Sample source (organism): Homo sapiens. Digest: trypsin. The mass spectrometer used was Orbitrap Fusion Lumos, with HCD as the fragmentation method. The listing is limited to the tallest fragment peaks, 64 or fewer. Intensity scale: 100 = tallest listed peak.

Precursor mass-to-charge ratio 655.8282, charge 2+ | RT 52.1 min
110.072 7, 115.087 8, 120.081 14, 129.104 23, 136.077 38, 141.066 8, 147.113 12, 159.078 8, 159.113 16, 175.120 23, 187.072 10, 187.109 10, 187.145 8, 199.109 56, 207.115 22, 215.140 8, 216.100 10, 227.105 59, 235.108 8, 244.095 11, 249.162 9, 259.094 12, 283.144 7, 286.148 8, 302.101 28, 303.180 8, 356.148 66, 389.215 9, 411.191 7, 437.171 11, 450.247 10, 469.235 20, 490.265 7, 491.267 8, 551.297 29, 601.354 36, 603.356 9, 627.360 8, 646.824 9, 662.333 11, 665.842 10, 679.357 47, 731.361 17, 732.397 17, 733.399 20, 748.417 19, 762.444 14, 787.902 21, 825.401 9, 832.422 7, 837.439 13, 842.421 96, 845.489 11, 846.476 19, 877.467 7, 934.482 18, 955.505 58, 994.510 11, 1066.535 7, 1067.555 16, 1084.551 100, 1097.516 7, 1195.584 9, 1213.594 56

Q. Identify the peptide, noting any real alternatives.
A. PEELYQTFQR (prob. 0.99)

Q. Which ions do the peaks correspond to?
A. y8 at 1084.551, y6 at 842.421, b3 at 356.148, b2 at 227.105, y7 at 955.505, a2 at 199.109, y9 at 1213.594, y5 at 679.357, imm. Y at 136.077, y4 at 551.297, y1 at 175.120, b4 at 469.235, imm. F at 120.081, int(EE) at 259.094, y5-NH3 at 662.333, y3 at 450.247, y9-H2O at 1195.584, parent-H2O^2 at 646.824, y6-NH3 at 825.401, y2 at 303.180, y8-H2O at 1066.535

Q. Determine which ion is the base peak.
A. The peak at m/z 1084.551 is assigned to y8, which represents the last 8 residues (ELYQTFQR), charge 1+.

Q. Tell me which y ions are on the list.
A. y1, y2, y3, y4, y5, y6, y7, y8 and y9.